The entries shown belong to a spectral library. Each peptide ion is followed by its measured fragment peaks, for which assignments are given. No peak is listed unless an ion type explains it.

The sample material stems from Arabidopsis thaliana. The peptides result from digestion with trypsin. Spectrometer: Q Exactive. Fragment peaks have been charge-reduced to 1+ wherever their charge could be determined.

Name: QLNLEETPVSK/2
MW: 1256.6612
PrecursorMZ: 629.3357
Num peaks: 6
234.144 40 y_2
339.165 32 b_3-NH3
430.264 46 y_4
452.249 19 b_4-NH3
789.396 100 y_7
1016.517 23 y_9
Confidence: firm, 99%

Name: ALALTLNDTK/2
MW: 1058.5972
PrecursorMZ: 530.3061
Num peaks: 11
129.102 7 y_1-H2O
147.112 7 y_1
157.133 84 a_2
185.128 90 b_2
248.160 17 y_2
256.165 40 b_3
477.231 15 y_4
590.313 15 y_5
691.360 84 y_6
804.443 53 y_7
875.482 100 y_8
Confidence: firm, 99%

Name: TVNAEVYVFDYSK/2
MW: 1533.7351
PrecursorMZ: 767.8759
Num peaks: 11
173.128 77 a_2
186.088 17 internal-NA
315.129 18 internal-NAE
315.167 19 b_3
397.207 12 y_3
659.304 26 y_5
758.369 20 y_6
921.436 85 y_7
1020.500 34 y_8
1149.550 58 y_9
1334.630 100 y_11
Confidence: firm, 99%